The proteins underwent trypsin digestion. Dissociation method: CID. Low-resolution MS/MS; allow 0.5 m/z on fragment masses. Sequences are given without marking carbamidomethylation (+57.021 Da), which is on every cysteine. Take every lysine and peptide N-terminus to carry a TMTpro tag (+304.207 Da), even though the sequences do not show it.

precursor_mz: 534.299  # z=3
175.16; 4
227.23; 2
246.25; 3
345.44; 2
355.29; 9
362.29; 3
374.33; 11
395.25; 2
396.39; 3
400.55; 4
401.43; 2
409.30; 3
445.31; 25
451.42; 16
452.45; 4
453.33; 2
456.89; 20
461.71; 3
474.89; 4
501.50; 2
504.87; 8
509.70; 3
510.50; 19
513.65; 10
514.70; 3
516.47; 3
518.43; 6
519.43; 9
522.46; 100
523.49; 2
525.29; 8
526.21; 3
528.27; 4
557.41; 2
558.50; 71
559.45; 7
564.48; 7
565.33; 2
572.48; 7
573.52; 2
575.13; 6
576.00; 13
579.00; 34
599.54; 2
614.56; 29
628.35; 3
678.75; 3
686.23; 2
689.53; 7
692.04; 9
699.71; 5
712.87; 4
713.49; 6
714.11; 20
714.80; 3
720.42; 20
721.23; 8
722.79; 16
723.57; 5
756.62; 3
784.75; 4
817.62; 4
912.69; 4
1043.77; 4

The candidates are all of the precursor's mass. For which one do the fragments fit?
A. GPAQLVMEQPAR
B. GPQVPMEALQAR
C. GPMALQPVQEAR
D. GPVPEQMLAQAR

Chosen: D (GPVPEQMLAQAR). Matched ions (b and y): 3 for A, 8 for B, 4 for C and 14 for D.

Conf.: 98%
Fragment matches: 175.16: y(1) | 246.25: y(2) | 345.44: y(6) 2+ | 362.29: b(1) | 374.33: y(3) | 409.30: y(7) 2+ | 445.31: y(4) | 456.89: b(6) 2+ | 513.65: b(7)-H2O 2+ or y(9)-H2O 2+ | 522.46: y(9) 2+ or b(7) 2+ | 558.50: y(5) or b(3) | 579.00: b(8) 2+ | 614.56: b(9) 2+ | 689.53: y(6) | 714.11: b(11) 2+ | 756.62: a(5) | 817.62: y(7) | 912.69: b(6)